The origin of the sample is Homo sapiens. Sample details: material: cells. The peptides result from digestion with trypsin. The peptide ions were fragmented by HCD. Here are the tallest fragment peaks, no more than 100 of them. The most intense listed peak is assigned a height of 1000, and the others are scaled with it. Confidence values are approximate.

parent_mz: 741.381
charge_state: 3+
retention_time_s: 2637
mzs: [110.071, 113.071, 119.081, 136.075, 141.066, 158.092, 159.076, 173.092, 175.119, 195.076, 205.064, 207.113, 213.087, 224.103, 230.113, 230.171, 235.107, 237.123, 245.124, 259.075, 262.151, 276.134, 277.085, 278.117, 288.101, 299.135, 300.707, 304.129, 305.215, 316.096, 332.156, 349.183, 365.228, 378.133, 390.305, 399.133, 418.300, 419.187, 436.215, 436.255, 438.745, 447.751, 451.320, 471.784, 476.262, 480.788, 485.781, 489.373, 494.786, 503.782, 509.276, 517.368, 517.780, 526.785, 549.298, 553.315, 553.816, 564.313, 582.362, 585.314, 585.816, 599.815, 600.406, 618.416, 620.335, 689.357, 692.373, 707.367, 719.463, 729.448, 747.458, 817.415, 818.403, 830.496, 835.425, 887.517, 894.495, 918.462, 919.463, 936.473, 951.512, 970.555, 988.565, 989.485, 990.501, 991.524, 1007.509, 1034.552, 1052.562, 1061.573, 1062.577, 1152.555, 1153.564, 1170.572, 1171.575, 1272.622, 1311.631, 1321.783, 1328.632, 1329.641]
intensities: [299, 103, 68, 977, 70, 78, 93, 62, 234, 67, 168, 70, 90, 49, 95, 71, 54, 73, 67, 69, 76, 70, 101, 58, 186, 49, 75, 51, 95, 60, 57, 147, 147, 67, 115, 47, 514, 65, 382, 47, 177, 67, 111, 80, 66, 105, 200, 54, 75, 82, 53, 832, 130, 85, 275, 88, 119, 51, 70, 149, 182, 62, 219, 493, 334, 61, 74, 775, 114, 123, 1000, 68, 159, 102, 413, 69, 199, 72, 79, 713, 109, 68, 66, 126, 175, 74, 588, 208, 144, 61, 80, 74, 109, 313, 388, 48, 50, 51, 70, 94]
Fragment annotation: y1 175.12; y2 262.15; y3 349.18; y4 436.22; y5 549.30; y6 620.34; y7 707.37; y8 835.43; y9 936.47; y10 1007.51; y11 1170.57; y13 1328.63; b1 418.30; b2 517.37; b3 618.42; b4 747.46; b5 894.50; b6 951.51; b7 1052.56; y1-NH3 158.09; y2-NH3 245.12; y3-NH3 332.16; y4-NH3 419.19; y7-H2O 689.36; y8-H2O 817.42; y8-NH3 818.40; y9-H2O 918.46; y11-H2O 1152.56; b3-H2O 600.41; b4-H2O 729.45; b5-CH4SO 830.50; b6-CH4SO 887.52; b7-CH4SO 988.57; b7-H2O 1034.55; a1 390.31; a2 489.37; a4 719.46; int(GT-H2O) 141.07; int(GT) 159.08; int(AT) 173.09; int(M(ox)G) 205.06; int(YA-CO) 207.11; int(TQ) 230.11; int(YA) 235.11; int(EM(ox)-H2O) 259.08; int(EM(ox)) 277.09; int(TEM(ox)) 378.13; imm(Y) 136.08; cleaved tag 305.22; y9-H2O isotope 919.46; y11 isotope 1171.58; y13 isotope 1329.64
Interpretation: (tmtpro)-LVTEM(ox)GTYATQSALSSSR (confident)
Modifications: a TMTpro tag on the N-terminus and oxidation on M5
Chemical formula: C87[13C]7H157N23[15N]2O34S
Bond coverage: 17 of 17
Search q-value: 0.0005
Observed mass: 2221.121 Da
Order taken from the database: none